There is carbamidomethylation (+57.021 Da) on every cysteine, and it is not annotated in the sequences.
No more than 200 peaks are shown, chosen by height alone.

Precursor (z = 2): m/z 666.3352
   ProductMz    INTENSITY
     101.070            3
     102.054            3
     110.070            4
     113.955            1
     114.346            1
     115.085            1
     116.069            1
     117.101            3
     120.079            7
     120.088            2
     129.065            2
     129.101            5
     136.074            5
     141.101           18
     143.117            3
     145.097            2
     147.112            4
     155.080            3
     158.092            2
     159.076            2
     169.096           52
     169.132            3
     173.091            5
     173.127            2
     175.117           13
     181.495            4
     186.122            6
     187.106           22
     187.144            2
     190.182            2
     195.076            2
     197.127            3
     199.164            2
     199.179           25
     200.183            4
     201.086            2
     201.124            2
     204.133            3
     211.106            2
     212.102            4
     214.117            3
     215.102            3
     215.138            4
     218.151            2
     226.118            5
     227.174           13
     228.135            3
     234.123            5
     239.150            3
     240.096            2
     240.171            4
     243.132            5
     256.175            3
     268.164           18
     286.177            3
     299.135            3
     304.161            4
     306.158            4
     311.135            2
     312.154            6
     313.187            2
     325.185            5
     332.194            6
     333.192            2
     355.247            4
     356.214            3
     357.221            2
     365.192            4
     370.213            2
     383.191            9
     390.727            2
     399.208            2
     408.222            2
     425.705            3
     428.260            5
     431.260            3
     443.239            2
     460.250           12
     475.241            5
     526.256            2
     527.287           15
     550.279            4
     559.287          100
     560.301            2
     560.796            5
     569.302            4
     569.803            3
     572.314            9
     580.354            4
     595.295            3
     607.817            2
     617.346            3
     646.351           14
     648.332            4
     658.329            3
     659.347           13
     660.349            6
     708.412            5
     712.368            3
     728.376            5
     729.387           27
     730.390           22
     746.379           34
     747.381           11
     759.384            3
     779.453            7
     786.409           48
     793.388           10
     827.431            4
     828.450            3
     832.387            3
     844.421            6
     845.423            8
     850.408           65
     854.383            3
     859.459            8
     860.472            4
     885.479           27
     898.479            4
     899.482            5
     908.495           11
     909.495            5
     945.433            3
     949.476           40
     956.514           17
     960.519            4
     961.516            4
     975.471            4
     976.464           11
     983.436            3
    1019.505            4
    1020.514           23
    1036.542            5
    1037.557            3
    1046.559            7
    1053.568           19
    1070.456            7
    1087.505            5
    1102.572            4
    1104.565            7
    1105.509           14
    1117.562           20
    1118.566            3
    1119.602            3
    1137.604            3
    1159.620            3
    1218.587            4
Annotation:
102.054  Imm-E
158.092  y1-NH3
175.117  y1
187.106  a2
215.102  b2
228.135  internal AVG
268.164  internal VPA
304.161  y2
312.154  b3
325.185  internal PAVG
383.191  b4
425.705  y8(2+)
443.239  y9-CH4SO(2+)
460.250  y4
475.241  y9(2+)
527.287  y11-CH4SO(2+)
550.279  y11-H2O(2+)
559.287  y11(2+)
646.351  y6
729.387  y7-CH4SO
730.390  y7-CH4SO isotope
786.409  y8-CH4SO
793.388  y7
850.408  y8
885.479  y9-CH4SO
949.476  y9
956.514  y10-CH4SO
1020.514  y10
1053.568  y11-CH4SO
1117.562  y11
1118.566  y11 isotope
Possible sequences:
  DVPAVGM(ox)SVGVER, 0.99
Modified residues: oxidation on M7
Molecular formula: C55H94N16O20S
Calculated mass: 1330.6551 Da
Bond coverage: 9 of 12
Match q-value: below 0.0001
Protein: Histidine--tRNA ligase, cytoplasmic (TGME49_280600, A0A125YMK6)
Protein positions: 1058-1070
Protein's organism: Toxoplasma gondii
Likely also present: VRVPQQAEQTLSSGSPVGR/3 at m/z 666.02, with b2 256.175, b3 355.247, y4 428.260, y6 572.314, b5 580.354, y7 659.347, b6 708.412, y8 746.379, b7 779.453, y9 859.459, b8 908.495, b10 1137.604

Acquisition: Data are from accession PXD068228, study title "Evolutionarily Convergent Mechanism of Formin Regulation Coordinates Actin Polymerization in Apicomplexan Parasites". Organism: Toxoplasma gondii ME49. Recorded for this sample: strain: ME49; extract: in-gel tryptic digest. The proteins underwent trypsin digestion. Mass spectrometer: Orbitrap Eclipse.